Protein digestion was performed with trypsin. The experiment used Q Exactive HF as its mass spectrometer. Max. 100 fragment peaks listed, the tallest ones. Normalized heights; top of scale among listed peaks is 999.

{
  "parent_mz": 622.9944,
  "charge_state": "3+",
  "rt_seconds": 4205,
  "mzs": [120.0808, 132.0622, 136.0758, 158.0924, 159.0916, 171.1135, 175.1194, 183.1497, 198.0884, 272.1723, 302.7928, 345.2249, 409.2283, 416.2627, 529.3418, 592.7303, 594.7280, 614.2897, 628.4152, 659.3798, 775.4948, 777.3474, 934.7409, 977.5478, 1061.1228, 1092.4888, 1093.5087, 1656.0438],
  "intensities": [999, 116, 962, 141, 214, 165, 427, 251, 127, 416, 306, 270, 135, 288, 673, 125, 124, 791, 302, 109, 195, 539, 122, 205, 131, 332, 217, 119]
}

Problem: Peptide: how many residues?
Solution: The peptide has 16 residues.

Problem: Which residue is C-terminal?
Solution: Arginine [R].

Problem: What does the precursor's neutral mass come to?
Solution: 1865.961 Da, the result of (m/z minus 1.00728) times 3.

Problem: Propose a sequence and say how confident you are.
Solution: REQAEYISDFVIAGLR
Reliability: 99%

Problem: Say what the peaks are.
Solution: immonium F (120.0808) | immonium Y (136.0758) | b5+ (614.2897) | y5+ (529.3418) | b6+ (777.3474) | y1+ (175.1194) | b9+ (1092.4888) | y6+ (628.4152) | y4+ (416.2627) | y3+ (345.2249) | y9+ (977.5478) | y7+ (775.4948) | int. GL (171.1135) | y1-NH3+ (158.0924)